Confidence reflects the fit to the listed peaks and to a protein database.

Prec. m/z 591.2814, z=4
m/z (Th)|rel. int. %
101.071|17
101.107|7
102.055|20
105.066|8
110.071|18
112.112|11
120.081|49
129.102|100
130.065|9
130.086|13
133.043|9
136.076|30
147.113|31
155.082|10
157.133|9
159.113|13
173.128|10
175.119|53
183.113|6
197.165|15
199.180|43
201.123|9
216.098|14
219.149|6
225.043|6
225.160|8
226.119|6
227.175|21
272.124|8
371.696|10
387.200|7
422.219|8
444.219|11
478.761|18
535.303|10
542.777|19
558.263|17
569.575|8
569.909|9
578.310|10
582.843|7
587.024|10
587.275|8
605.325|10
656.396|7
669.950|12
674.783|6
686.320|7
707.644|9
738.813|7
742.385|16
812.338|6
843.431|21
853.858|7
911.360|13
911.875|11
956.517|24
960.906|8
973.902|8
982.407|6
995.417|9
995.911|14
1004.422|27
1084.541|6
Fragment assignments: none made
Proposed peptide: unidentified

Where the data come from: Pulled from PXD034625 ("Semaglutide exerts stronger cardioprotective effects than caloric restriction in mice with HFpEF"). Taxon: Mus musculus. Proteins from plasma digested with trypsin, peptides fractionated offline (Dionex Ultimate 3000), separated by Easy-nLC 1200 and measured on Orbitrap Exploris 480 or Q Exactive HF; DDA library runs, DIA for samples. The sample: material: blood plasma. Protein cleavage by trypsin. Fragmentation by HCD.